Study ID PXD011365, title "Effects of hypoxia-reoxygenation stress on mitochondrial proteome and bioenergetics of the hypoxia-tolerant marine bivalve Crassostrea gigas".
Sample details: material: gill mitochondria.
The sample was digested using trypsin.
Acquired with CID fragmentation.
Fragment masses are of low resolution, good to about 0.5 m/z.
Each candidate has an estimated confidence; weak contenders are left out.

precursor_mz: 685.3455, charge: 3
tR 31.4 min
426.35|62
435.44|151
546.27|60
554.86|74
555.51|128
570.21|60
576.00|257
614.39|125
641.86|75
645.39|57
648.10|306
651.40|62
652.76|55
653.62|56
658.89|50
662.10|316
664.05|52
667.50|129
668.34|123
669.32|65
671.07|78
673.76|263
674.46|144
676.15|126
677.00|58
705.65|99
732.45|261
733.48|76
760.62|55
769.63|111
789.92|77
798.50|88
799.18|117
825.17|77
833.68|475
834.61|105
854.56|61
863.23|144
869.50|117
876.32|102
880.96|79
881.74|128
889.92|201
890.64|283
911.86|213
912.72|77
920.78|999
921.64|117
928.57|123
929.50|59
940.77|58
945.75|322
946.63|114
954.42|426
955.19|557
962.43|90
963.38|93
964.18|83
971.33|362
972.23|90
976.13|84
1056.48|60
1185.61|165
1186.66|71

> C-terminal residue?
Lysine (K)

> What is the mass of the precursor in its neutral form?
First m/z − 1.00728, then × 3: 2053.015 Da.

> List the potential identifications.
{"LTDELRAEQEHSQQIEK": "near certain, 99%"}

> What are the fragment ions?
y7^2: 435.44
y9-H2O^2: 554.86
y14^3: 576.00
y15^3: 614.39
y5: 645.39
y16^3: 648.10
b11^2: 662.10
y11^2: 664.05
b12^2: 705.65
y6: 732.45
y6+i: 733.48
b13^2: 769.63
y13^2: 798.50
b14^2: 833.68
y14^2: 863.23
y7: 869.50
b15^2: 889.92
y15^2: 920.78
b8: 928.57
b8+i: 929.50
b16-H2O^2: 945.75
b16^2: 954.42
y16^2: 971.33
b9: 1056.48
b10: 1185.61
b10+i: 1186.66